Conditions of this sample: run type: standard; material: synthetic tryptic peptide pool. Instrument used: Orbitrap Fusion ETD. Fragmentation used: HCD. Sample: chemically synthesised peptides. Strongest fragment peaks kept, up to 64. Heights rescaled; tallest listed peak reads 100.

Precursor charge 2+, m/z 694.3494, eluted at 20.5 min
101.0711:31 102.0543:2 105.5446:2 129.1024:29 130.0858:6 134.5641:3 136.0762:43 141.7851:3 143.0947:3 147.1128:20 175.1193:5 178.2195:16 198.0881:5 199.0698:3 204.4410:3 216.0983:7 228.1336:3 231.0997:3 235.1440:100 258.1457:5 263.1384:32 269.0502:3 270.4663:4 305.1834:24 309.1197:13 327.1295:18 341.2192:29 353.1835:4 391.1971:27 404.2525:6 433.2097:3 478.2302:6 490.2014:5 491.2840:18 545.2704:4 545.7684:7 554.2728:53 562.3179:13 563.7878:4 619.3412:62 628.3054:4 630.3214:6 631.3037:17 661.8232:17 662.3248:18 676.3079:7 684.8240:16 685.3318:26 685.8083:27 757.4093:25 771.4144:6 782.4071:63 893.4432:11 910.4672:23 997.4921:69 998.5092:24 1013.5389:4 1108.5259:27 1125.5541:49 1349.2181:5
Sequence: YVQSQYGASVSAK
Posterior probability: 0.99
Alternatives: none
Modifications: none
Molecular formula: C61H94N16O21
Cleavages seen: 10 of 12
Annotation: 235.1440: a2 | 997.4921: y10 | 782.4071: y8 | 619.3412: y7 | 554.2728: y11-H2O 2+ | 1125.5541: y11 | 136.0762: immonium Y | 263.1384: b2 | 101.0711: immonium Q | 129.1024: y1-H2O | 1108.5259: y11-NH3 | 391.1971: b3 | 685.3318: prec-H2O 2+ | 305.1834: y3 | 998.5092: y10 13C | 910.4672: y9 | 147.1128: y1 | 491.2840: y5 | 562.3179: y6 | 893.4432: y9-NH3 | 216.0983: QS internal | 478.2302: b4 | 130.0858: y1-NH3 | 404.2525: y4 | 198.0881: QS-H2O internal | 258.1457: ASV internal | 228.1336: VQ internal